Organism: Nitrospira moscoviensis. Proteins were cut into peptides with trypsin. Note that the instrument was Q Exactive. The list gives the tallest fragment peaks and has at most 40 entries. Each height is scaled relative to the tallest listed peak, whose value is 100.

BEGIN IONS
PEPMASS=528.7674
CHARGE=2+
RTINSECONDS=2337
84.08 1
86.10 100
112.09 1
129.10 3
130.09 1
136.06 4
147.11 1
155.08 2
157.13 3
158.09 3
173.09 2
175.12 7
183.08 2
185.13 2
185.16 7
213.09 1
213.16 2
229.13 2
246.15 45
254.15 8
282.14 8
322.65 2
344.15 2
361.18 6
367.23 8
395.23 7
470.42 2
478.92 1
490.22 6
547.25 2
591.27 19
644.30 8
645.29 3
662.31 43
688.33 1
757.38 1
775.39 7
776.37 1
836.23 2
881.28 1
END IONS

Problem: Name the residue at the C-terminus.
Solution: R = arginine.

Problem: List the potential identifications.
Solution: [Gln->pyro-Glu]-QAVIATEDAR
Reliability: confident

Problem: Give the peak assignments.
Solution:
mz,ion
175.12,y(1)
246.15,y(2)
361.18,y(3)
490.22,y(4)
591.27,y(5)
662.31,y(6)
775.39,y(7)
183.08,b(2)
282.14,b(3)
395.23,b(4)
158.09,y(1)-NH3
229.13,y(2)-NH3
344.15,y(3)-NH3
644.30,y(6)-H2O
322.65,y(6)-H2O^2
757.38,y(7)-H2O
155.08,a(2)
254.15,a(3)
367.23,a(4)
157.13,IA-CO internal
173.09,AT internal
185.13,IA internal
185.16,VI-CO internal
213.16,VI internal
86.10,Imm-L/I
112.09,Imm-R-NH3

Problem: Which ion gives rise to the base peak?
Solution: The peak at m/z 86.10 is Imm-L/I: the immonium ion of leucine or isoleucine.

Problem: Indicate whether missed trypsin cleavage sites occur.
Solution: None.

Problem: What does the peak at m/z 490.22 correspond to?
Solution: m/z 490.22 is labelled y(4), which refers to the last 4 residues (EDAR), charge 1+.